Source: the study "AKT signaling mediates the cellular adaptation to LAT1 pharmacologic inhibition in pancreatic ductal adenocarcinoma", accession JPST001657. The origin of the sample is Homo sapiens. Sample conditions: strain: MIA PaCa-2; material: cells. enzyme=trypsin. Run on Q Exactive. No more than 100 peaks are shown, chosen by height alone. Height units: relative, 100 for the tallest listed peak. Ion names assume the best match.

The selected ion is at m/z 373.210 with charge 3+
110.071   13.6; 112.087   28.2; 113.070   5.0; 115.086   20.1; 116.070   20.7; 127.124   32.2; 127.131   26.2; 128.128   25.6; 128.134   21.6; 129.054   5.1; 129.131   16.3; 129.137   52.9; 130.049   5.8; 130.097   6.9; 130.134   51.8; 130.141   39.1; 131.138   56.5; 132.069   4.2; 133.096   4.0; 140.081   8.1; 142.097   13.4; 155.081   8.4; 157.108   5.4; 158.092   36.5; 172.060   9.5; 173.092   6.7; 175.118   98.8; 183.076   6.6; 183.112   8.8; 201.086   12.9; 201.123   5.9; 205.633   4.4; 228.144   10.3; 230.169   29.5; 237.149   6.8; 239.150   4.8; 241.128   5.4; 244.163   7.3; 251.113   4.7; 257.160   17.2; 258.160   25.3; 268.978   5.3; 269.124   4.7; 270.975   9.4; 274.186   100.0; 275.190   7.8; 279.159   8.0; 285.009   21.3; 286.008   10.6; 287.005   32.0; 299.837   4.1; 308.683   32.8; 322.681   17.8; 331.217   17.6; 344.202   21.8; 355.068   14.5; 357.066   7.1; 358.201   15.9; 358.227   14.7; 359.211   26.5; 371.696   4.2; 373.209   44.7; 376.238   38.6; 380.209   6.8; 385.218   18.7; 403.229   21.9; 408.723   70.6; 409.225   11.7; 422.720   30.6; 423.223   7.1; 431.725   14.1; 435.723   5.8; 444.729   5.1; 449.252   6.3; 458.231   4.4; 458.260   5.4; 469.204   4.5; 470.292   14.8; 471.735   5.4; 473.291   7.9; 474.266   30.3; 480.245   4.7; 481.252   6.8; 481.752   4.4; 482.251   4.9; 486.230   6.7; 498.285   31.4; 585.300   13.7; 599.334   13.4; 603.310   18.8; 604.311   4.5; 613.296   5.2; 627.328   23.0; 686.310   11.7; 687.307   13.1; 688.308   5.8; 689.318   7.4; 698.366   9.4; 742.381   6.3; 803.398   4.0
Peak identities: y1+ (175.118) | y2+ (274.186) | y3+ (403.229) | y4+ (474.266) | y5+ (603.310) | y6++ (380.209) | b1+ (359.211) | b2++ (258.160) | b3++ (322.681) | b4++ (358.201) | b5++ (422.720) | y1-H2O+ (157.108) | y1-NH3+ (158.092) | y2-NH3+ (257.160) | y3-H2O+ (385.218) | y5-H2O+ (585.300) | y6-NH3+ (742.381) | b2-NH3+ (498.285) | b3-NH3+ (627.328) | b4-NH3+ (698.366) | a1+ (331.217) | precursor+++ (373.209) | int(EA-CO) (173.092) | int(EA-H2O) (183.076) | int(EA) (201.086) | int(REAE) (486.230) | imm R-NH3 (112.087) | cleaved tag (230.169) | reporter (127.124) | reporter (127.131) | reporter (128.128) | reporter (128.134) | reporter (129.131) | reporter (129.137) | reporter (130.134) | reporter (130.141) | reporter (131.138) | y2+ isotope (275.190) | b5++ isotope (423.223) | y5+ isotope (604.311)
Ranking:
  [+229.1629]-EREAEVR (confidence 0.99)
Mods: a TMT 6/10/11-plex tag on the N-terminus | Chemical formula: C43[13C]4H81N14[15N]O16 | Monoisotopic mass: 1116.6090 Da | Precursor neutral mass: 1116.608 Da | Residues whose order the peaks leave open: none